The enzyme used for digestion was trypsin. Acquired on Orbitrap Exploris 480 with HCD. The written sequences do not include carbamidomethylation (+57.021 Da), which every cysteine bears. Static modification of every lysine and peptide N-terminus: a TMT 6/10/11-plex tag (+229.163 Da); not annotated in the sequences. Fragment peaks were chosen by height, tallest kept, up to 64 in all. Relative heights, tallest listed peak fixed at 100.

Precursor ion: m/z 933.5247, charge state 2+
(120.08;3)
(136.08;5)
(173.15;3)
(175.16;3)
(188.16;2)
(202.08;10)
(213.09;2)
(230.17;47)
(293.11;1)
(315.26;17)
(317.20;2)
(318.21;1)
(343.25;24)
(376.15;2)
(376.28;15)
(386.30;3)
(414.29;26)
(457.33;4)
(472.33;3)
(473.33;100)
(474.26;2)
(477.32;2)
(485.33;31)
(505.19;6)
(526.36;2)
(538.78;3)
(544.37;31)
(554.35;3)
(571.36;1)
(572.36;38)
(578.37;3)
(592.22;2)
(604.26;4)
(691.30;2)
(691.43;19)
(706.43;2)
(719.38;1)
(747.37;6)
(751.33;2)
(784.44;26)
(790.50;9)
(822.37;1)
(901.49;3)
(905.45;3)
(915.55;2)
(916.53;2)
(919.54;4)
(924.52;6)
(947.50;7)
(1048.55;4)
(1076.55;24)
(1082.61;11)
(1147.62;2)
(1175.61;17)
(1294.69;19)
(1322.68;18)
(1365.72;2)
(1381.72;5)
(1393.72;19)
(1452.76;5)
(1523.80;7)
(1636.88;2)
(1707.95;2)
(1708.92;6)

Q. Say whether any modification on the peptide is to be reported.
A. No, nothing to report.

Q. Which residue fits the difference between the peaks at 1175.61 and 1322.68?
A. Subtraction gives 147.07, which matches the residue mass of phenylalanine (F) (147.07).

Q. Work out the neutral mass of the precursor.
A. 1865.035 Da, i.e. (m/z − 1.00728) × 2.

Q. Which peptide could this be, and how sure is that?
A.
  IAASPDYEVFAPK | near certain

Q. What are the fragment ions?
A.
  376.28 y1
  473.33 y2
  544.37 y3
  691.43 y4
  790.50 y5
  919.54 y6
  1082.61 y7
  1294.69 y9
  1381.72 y10
  1452.76 y11
  1523.80 y12
  343.25 b1
  414.29 b2
  485.33 b3
  572.36 b4
  784.44 b6
  947.50 b7
  1076.55 b8
  1175.61 b9
  1322.68 b10
  1393.72 b11
  526.36 y3-H2O
  554.35 b4-H2O
  315.26 a1
  386.30 a2
  457.33 a3
  1048.55 a8
  1147.62 a9
  1365.72 a11
  924.52 precursor-H2O++
  213.09 int PD
  293.11 int YE
  376.15 int PDY
  505.19 int PDYE
  604.26 int PDYEV
  751.33 int PDYEVF
  120.08 Imm-F
  136.08 Imm-Y
  230.17 intact tag

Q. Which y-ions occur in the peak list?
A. y1, y2, y3, y4, y5, y6, y7, y9, y10, y11 and y12.

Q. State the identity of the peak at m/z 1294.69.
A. You are looking at y9 at m/z 1294.69, which corresponds to the last 9 residues (PDYEVFAPK), charge 1+.